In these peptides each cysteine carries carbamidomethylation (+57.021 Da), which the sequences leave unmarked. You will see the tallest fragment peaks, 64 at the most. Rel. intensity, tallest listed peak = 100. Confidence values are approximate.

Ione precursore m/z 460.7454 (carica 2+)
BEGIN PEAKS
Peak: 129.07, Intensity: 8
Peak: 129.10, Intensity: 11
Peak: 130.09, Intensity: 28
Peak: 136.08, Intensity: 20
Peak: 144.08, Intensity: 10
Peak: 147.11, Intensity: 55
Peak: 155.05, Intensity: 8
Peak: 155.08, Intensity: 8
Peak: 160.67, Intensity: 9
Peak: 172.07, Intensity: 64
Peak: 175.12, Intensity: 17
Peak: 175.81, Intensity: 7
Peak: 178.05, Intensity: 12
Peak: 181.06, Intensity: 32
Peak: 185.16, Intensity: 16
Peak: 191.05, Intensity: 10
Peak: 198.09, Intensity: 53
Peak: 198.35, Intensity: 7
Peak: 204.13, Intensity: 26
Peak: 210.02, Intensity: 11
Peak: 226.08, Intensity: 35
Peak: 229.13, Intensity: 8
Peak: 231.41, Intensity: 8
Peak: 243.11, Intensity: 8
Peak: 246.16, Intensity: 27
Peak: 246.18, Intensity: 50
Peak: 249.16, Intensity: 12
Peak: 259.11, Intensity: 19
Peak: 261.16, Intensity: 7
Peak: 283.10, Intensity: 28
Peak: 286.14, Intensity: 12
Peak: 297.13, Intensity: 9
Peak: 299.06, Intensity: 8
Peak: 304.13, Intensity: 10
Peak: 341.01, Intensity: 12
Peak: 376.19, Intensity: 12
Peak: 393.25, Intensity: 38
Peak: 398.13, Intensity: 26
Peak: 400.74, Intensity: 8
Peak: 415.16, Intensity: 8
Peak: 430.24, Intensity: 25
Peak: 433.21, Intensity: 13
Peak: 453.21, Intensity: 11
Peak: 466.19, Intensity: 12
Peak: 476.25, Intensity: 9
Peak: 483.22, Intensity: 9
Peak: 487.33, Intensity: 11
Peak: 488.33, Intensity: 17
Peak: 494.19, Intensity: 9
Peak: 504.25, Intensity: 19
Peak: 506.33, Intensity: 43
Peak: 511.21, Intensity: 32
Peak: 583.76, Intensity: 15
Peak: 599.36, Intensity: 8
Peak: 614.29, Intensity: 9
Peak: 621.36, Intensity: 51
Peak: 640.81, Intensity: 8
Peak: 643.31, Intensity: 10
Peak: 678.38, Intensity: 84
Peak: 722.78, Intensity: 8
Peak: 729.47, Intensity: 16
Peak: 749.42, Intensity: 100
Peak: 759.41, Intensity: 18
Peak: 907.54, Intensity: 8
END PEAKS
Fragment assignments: 147.11: y1, 246.18: y2, 393.25: y3, 506.33: y4, 621.36: y5, 678.38: y6, 749.42: y7, 172.07: b1, 243.11: b2, 415.16: b4, 129.10: y1-H2O, 130.09: y1-NH3, 226.08: b2-NH3, 283.10: b3-NH3, 398.13: b4-NH3, 511.21: b5-NH3, 144.08: a1, 129.07: int(AG), 261.16: int(LF), 286.14: int(GDL), 376.19: int(DLF), 433.21: int(GDLF)
Candidate: [Carbamyl]-QAGDLFVK
Confidence in the match: 0.65
Neutral mass: 919.476 Da

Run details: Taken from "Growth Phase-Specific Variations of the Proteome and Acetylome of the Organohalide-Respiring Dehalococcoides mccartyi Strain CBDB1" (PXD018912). Sample origin: Dehalococcoides mccartyi CBDB1. The study examines how the proteome and the lysine acetylome of the organohalide-respiring bacterium Dehalococcoides mccartyi strain CBDB1 change across growth phases when it grows on 1,2,3-trichlorobenzene. Triplicate cultures were harvested in exponential and stationary phase. A second experiment also covered the inoculum and a control culture without electron acceptor, alongside transcript quantification of reductive dehalogenase genes. Recorded for this sample: strain: CBDB1; material: cells; medium: carbonate-buffered synthetic medium with acetate, hydrogen and 1,2,3-trichlorobenzene. The protease used was trypsin.